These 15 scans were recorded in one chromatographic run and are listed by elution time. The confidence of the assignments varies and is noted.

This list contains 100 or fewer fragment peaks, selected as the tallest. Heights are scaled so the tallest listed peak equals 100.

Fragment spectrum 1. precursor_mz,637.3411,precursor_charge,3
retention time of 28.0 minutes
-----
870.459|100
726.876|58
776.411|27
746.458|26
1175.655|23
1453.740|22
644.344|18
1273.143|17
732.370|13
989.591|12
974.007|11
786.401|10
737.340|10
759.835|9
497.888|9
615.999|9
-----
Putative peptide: AVSTVYNGEDKPGFLK[Carbamidomethyl]K
Assignment confidence: 35%
Fragment assignments: y12++ = 726.876, y6+ = 746.458, y13++ = 776.411, y15++ = 870.459, y8+ = 989.591, y10+ = 1175.655

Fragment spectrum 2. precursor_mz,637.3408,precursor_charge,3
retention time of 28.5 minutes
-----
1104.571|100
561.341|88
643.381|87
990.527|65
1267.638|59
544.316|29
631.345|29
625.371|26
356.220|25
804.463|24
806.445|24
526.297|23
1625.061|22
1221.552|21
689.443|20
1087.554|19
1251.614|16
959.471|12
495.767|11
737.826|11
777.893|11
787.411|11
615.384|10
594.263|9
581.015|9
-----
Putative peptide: [Carbamidomethyl]-KAVSTVYNGEDKPGFLK
Assignment confidence: 50%
Other candidates: K[Carbamidomethyl]AVSTVYNGEDKPGFLK 20%
Fragment assignments under the best match: y9++ = 495.767, b5-H2O+ = 526.297, b5+ = 544.316, y5+ = 561.341, a6+ = 615.384, b6-H2O+ = 625.371, precursor-H2O+++ = 631.345, b6+ = 643.381, y6+ = 689.443, y14++ = 777.893, y7+ = 804.463, b7+ = 806.445, y9+ = 990.527, y10-NH3+ = 1087.554, y10+ = 1104.571, y11+ = 1267.638

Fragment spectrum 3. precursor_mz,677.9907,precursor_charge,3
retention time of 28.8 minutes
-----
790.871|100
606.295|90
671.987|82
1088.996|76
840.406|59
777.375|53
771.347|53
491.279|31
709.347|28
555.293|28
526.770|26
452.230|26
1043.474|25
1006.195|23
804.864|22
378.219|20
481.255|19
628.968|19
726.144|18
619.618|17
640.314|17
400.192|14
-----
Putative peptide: NTHVYAFVEH[Carbamidomethyl]GNDLGSSK
Assignment confidence: 30%
Fragment assignments: b4+ = 452.230, y5+ = 491.279, y16+++ = 606.295, precursor-H2O+++ = 671.987, y13++ = 709.347, b13++ = 771.347, y8+ = 777.375, y14++ = 790.871, y15++ = 840.406, b9-H2O+ = 1043.474

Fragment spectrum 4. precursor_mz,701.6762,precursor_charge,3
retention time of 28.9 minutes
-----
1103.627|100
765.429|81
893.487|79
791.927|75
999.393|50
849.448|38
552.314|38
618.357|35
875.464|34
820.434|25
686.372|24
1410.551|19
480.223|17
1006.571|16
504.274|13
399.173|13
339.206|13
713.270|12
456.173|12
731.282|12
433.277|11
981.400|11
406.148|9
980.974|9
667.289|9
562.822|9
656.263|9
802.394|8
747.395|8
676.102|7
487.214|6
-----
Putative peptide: SGGGM[Oxidation]GGPGGPGNPLQFGQSKAK as its M+1 isotope
Assignment confidence: 90%
Mods: oxidation on M5; Share of listed intensity explained: 79%; Bond coverage: 9 of 22; Order taken from the database: S1-G6, P8-G10, P11-N13, G18-Q19, S20-K23
Fragment assignments: int PLQ = 339.206, y4+ = 433.277, int PGGPGN = 480.223, y10++ = 552.314, y6+ = 618.357, y13++ = 686.372, b10-H2O+ = 713.270, b10+ = 731.282, y7+ = 765.429, y16++ = 791.927, y17++ = 820.434, y8-H2O+ = 875.464, y8+ = 893.487, b13-H2O+ = 981.400, b13+ = 999.393, y9+ = 1006.571, y10+ = 1103.627

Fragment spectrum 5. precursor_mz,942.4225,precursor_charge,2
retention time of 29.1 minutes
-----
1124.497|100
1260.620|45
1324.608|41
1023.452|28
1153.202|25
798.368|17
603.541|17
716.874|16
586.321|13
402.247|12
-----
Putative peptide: SGSGPSSSLTEEDM[Oxidation]TNLR
Assignment confidence: 90%
Mods: oxidation on M14; Share of listed intensity explained: 78%; Bond coverage: 5 of 17; Order taken from the database: S1-G4, P5-S7, S8-L9, E11-T15, N16-R18
Fragment assignments: y3+ = 402.247, y14++ = 798.368, y8+ = 1023.452, y9+ = 1124.497, y11-CH4SO+ = 1260.620, y11+ = 1324.608

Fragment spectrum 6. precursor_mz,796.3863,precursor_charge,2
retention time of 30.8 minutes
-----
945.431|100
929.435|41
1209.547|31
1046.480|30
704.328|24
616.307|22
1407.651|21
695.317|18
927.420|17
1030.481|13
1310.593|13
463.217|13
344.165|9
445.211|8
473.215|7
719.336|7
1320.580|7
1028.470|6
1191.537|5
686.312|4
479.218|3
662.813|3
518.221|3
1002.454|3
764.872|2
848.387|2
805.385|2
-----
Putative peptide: no confident match

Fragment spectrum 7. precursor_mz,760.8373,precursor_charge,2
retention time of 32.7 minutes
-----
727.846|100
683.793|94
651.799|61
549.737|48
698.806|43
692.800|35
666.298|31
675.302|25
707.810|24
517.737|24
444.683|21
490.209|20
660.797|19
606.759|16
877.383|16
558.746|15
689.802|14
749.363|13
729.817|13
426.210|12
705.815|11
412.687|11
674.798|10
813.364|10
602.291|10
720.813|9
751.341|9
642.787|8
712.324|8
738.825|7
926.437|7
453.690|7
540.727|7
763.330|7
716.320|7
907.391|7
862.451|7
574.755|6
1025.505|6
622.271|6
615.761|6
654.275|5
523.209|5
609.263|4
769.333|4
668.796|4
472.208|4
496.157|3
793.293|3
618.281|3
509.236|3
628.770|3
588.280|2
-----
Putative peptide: SPTGEVIFGGETM[Oxidation]R with an aluminium ion in place of three protons (+23.958 Da) (unlocalised)
Assignment confidence: 40%
Fragment assignments: b5+ = 496.157, y6-CH4SO+ = 602.291, y5+ = 609.263, y11++ = 618.281, y6+ = 666.298, y12++ = 668.796, y7-CH4SO+ = 749.363, y7+ = 813.364, y8+ = 926.437, y9+ = 1025.505

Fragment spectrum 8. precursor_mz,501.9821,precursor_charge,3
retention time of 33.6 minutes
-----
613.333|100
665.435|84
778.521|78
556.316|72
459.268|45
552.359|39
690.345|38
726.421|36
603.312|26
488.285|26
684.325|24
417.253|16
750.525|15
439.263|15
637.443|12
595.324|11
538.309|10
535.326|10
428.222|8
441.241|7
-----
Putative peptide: IPK[Carbamidomethyl]GVLLIGPPGTGK
Assignment confidence: 20%
Other candidates: [Carbamidomethyl]-IPKGVLLIGPPGTGK 15%
Fragment assignments under the best match: y5-H2O+ = 441.241, y5+ = 459.268, b5-NH3+ = 535.326, y6-H2O+ = 538.309, b5+ = 552.359, y6+ = 556.316, y7-H2O+ = 595.324, y7+ = 613.333, a6+ = 637.443, b6+ = 665.435, y8+ = 726.421, a7+ = 750.525, b7+ = 778.521

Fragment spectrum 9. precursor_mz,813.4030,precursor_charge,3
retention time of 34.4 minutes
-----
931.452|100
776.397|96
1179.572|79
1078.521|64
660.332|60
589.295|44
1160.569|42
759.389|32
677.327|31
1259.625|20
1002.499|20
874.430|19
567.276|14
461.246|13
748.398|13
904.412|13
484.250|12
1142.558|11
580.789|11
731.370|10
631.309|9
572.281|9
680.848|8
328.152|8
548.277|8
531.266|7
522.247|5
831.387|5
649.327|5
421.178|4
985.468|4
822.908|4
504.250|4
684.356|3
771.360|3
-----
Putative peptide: SK[Carbamidomethyl]FQEVPETGVTFGDVAGADQAK
Assignment confidence: 50%
Other candidates: [Carbamidomethyl]-SKFQEVPETGVTFGDVAGADQAK 20%
Fragment assignments under the best match: int PET = 328.152, int FQEV = 504.250, b4-NH3+ = 531.266, b4+ = 548.277, b10-NH3++ = 572.281, b10++ = 580.789, y6+ = 589.295, y13-NH3++ = 631.309, y7+ = 660.332, b5+ = 677.327, b12++ = 680.848, a6+ = 748.398, y8+ = 759.389, b6+ = 776.397, y17-H2O++ = 822.908, b15-H2O++ = 831.387, y9+ = 874.430, y10+ = 931.452, b8-NH3+ = 985.468, b8+ = 1002.499, y11+ = 1078.521, b10-H2O+ = 1142.558, b10+ = 1160.569, y12+ = 1179.572, b11+ = 1259.625

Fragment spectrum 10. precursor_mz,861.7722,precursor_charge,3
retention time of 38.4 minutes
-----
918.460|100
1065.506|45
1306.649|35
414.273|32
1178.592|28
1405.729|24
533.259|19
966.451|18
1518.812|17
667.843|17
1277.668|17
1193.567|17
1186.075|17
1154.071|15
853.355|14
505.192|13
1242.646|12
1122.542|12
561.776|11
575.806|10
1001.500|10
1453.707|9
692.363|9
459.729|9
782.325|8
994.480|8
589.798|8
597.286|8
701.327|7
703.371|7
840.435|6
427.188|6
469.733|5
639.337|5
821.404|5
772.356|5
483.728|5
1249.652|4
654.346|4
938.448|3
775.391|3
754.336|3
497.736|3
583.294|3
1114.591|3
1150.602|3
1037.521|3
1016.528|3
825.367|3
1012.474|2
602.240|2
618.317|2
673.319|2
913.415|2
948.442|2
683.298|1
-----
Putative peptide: LVAYH[Oxidation]EAGHALVGALM[Oxidation]PEYDPVAK
Assignment confidence: 45%
Other candidates: LVAYHEAGH[Oxidation]ALVGALM[Oxidation]PEYDPVAK 25%
Fragment assignments under the best match: y4+ = 414.273, y8++ = 459.729, b9++ = 497.736, int PEYD = 505.192, b10++ = 533.259, b11++ = 589.798, b12++ = 639.337, b13++ = 667.843, y6+ = 692.363, b14++ = 703.371, y7+ = 821.404, precursor-CH4SO+++ = 840.435, y8+ = 918.460, b9+ = 994.480, y9-CH4SO+ = 1001.500, a10+ = 1037.521, b10+ = 1065.506, a11+ = 1150.602, y22-CH4SO++ = 1154.071, b11+ = 1178.592, y22++ = 1186.075, y12-CH4SO+ = 1242.646, b12+ = 1277.668, y12+ = 1306.649, b14+ = 1405.729, b15+ = 1518.812

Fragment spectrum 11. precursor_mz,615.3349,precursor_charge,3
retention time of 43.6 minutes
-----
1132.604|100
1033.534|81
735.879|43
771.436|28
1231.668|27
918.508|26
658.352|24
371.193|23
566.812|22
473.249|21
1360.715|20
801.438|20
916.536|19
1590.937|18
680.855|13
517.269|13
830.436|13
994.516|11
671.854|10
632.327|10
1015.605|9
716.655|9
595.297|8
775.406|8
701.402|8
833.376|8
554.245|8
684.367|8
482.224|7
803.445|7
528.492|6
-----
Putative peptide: LELQEVVDFLK[Carbamidomethyl]NPDK
Assignment confidence: 60%
Other candidates: LELQEVVDFLKNPDK[Carbamidomethyl] 5%
Fragment assignments under the best match: int ELQ = 371.193, y8++ = 517.269, y9++ = 566.812, y5+ = 658.352, y11-H2O++ = 671.854, y11++ = 680.855, y12-H2O++ = 735.879, y6+ = 771.436, y13++ = 801.438, y7+ = 918.508, y8+ = 1033.534, y9+ = 1132.604, y10+ = 1231.668, y11+ = 1360.715

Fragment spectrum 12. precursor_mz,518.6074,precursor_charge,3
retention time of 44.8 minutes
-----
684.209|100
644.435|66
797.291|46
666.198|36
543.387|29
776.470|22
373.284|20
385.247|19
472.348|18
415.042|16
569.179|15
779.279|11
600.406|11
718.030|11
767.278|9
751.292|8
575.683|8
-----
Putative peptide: GGSEVDDILTAVIIK + an aluminium ion in place of three protons (+23.958 Da) (site open)
Assignment confidence: 90%
Fragment assignments: y3+ = 373.284, int LTAV = 385.247, y4+ = 472.348, y5+ = 543.387, b6+ = 569.179, y6+ = 644.435, b7-H2O+ = 666.198, b7+ = 684.209, b8-H2O+ = 779.279, b8+ = 797.291

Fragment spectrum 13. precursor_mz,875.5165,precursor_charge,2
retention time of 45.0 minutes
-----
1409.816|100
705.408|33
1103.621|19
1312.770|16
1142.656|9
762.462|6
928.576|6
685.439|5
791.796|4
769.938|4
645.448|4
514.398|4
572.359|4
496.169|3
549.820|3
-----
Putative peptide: VQLPGLSQELLQK[Formyl]LR
Assignment confidence: 35%
Fragment assignments: y4+ = 572.359, y5+ = 685.439, y12++ = 705.408, y9+ = 1142.656, y11+ = 1312.770, y12+ = 1409.816

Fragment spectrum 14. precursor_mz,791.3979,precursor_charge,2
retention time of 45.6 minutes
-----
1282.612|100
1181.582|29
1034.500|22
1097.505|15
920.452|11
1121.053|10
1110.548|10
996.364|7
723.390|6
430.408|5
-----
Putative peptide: WITFNEPWVFSR
Assignment confidence: 90%
Mods: none; Share of listed intensity explained: 75%; Bond coverage: 4 of 11; Order taken from the database: W1-I2, E6-R12
Fragment assignments: y7+ = 920.452, y8+ = 1034.500, y9+ = 1181.582, y10+ = 1282.612

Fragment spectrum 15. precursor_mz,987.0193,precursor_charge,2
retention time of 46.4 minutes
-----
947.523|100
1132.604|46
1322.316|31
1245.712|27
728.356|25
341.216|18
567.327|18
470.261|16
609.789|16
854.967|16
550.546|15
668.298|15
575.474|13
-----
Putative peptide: NIIEEELGQPLENIFSK
Assignment confidence: 90%
Mods: none; Share of listed intensity explained: 58%; Bond coverage: 5 of 16; Order taken from the database: N1-I3, G8-Q9, P10-K17
Fragment assignments: b3+ = 341.216, b4+ = 470.261, b6+ = 728.356, y8+ = 947.523, y10+ = 1132.604

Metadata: Material from Arabidopsis thaliana was analysed. Digestion: trypsin. Instrument used: Q Exactive.